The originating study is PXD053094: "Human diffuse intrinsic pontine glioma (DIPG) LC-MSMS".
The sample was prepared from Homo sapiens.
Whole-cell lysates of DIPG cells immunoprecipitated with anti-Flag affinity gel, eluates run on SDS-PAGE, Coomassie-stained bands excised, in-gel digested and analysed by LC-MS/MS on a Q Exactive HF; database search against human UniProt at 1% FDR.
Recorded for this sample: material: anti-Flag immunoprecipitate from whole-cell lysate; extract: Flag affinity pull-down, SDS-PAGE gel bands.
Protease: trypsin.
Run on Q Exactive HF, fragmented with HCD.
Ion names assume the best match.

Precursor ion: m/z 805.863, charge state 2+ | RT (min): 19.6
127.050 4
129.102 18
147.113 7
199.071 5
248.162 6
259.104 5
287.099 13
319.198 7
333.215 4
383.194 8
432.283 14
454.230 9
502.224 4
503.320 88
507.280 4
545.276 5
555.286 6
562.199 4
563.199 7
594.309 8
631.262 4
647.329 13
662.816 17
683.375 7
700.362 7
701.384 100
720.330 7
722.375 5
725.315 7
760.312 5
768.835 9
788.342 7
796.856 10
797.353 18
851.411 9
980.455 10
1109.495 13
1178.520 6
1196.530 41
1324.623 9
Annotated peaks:
y1 +K	147.11
y3 +SV	333.22
y5 +SS	507.28
y6 +S	594.31
y7 +Q	722.38
y8 +E	851.41
y9 +E	980.46
y10 +E	1109.50
y11 +S	1196.53
y12 +K	1324.62
y12^2	662.82
y13^2 +D	720.33
b2 +(cam)-ND	287.10
b4 +KS	502.22
b6 +EE	760.31
y1-H2O	129.10
y11-H2O	1178.52
a2	259.10
p-H2O^2	796.86
p-NH3^2	797.35
Possible peptides:
- (cam)-NDKSEEEQSSSSVK, highly likely, 85%
Modified residues: carbamidomethylation on the N-terminus; Chemical formula: C62H103N19O31; Monoisotopic mass: 1609.7067 Da; Cleavages seen: 11 of 13; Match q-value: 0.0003; Source protein: Heterogeneous nuclear ribonucleoproteins C1/C2 (HNRNPC, P07910); Measured neutral mass: 1609.711 Da; Order not shown by the fragments: S12-V13